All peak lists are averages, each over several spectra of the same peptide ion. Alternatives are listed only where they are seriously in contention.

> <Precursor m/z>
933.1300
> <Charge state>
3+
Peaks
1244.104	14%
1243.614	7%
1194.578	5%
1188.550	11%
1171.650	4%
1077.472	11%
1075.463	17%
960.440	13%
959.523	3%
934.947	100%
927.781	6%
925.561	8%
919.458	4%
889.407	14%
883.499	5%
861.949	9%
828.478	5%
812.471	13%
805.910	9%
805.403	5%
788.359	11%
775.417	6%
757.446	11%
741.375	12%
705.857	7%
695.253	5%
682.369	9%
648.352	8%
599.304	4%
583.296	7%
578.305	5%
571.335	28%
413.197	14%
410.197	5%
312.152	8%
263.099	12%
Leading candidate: DPVTGLVYHSLLDAQLDATYFAMEK
Est. probability: 99%
Other possibilities: nothing close
Modified residues: none | Formula: C127H193N29O40S | Intensity explained: 43% | Bonds covered: 12 of 24
Ion assignments: 788.359 is y_6+; 889.407 is y_7+; 960.440 is y_8+; 1075.463 is y_9+; 1188.550 is y_10+; 1243.614 is y_22++; 312.152 is b_3+; 413.197 is b_4+; 583.296 is b_6+; 682.369 is b_7+; 648.352 is b_12++; 705.857 is b_13++; 741.375 is b_14++; 805.403 is b_15++; 861.949 is b_16++; 919.458 is b_17++; 805.910 is b_15++ isotope; 1244.104 is y_22++ isotope

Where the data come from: This one is from Zea mays. Precursor fragmentation: CID.